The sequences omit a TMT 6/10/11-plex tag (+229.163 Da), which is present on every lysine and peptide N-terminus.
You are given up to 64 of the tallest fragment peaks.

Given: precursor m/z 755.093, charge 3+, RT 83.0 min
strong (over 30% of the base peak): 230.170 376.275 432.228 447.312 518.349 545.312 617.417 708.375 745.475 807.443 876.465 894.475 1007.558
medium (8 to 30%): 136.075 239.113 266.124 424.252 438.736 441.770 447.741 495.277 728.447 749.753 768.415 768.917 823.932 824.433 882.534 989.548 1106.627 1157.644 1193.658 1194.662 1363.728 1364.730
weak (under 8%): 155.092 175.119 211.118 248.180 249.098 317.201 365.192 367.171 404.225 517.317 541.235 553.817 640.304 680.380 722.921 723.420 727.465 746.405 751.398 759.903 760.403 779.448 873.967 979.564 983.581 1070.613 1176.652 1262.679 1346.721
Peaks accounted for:
ion	m/z
immonium Y	136.075
TH-CO internal	211.118
tag ion	230.170
TH internal	239.113
HQ internal	266.124
b1	317.201
HQV internal	365.192
THQ internal	367.171
y1	376.275
b2	432.228
y6 2+	441.770
y2	447.312
a3	517.317
y3	518.349
b3	545.312
y4	617.417
a4	680.380
b4	708.375
y5-NH3	728.447
y5	745.475
b12 2+	759.903
b12 2+ M+1	760.403
a5	779.448
b5	807.443
b13 2+	823.932
b13 2+ M+1	824.433
b6-H2O	876.465
y6	882.534
b6	894.475
a7	979.564
y7	983.581
b7-H2O	989.548
b7	1007.558
y8	1070.613
b8	1106.627
y9	1157.644
b9	1193.658
b9 M+1	1194.662
b10-H2O	1262.679
b11-H2O	1363.728
b11-H2O M+1	1364.730
Top hit: SDIYVSLVSSTHQVAAK - 99%
Calculated mass: 2262.2625 Da
Stretches of unproven order: none

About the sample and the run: Sample origin: Drosophila melanogaster. Conditions of this sample: run type: fraction series; strain: w1118; material: thorax (skeletal muscle), male; mixed conditions: age 1 week and 8 weeks; fraction: 4. Digestion enzyme: trypsin. Spectra were recorded on Orbitrap Fusion using HCD fragmentation.